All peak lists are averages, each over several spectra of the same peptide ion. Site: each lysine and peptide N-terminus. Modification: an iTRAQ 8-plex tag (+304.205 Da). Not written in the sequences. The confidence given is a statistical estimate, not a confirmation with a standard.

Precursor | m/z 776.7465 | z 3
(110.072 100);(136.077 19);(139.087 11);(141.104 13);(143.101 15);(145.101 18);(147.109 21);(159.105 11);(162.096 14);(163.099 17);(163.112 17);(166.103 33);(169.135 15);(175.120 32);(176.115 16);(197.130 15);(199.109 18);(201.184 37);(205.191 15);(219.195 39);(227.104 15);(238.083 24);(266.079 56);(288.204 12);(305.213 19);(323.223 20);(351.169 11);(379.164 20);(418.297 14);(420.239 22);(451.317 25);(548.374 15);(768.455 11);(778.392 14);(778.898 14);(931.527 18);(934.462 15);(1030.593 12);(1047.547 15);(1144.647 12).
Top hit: DWAAEGLHNVSISQVELR
Probability correct: 90%
Other candidates: nothing close
Formula: C95[13C]7H162N29[15N]O32
Monoisotopic mass: 2327.2177 Da
Intensity explained: 31%
Backbone bonds with an ion: 8 of 17
Source protein: Ribonucleoside-diphosphate reductase 1 subunit alpha (nrdA, P00452)
Protein's organism: Escherichia coli
Order taken from the database: W2-G6, S11-E16
Peak identities: y1 at 175.120, y2 at 288.204, y8 at 931.527, y9 at 1030.593, y10 at 1144.647, b1 at 420.239, b6 at 934.462, b7 at 1047.547, immonium H at 110.072, whole tag at 305.213

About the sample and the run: Material from Escherichia coli was analysed. The fragmentation method was HCD.